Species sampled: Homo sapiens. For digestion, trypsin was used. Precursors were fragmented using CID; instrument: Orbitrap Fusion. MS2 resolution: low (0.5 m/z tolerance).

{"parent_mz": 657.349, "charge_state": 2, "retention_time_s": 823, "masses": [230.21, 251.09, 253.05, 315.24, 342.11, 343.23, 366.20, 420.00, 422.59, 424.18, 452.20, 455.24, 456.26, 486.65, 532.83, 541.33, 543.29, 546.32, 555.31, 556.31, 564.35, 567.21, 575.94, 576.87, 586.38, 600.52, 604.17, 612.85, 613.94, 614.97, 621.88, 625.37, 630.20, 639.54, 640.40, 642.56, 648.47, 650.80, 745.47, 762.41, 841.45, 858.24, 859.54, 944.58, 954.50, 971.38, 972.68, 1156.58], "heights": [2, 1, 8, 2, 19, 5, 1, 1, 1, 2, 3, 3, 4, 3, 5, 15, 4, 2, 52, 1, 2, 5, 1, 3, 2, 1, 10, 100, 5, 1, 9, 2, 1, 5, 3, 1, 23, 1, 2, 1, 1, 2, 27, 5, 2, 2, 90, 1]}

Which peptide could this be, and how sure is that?
1) (+229.16)-LLSDSNLHDA (99%)

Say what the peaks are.
342.11 y3, 455.24 y4, 456.26 b2, 543.29 b3, 555.31 b8^2+, 612.85 b9^2+, 648.47 prec-H2O^2+, 859.54 b6, 944.58 a7, 971.38 y9, 972.68 b7

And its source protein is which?
Anamorsin (CIAPIN1, Q6FI81), residues 303 to 312.

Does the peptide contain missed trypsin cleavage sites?
No, none.

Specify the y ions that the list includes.
y3, y4 and y9.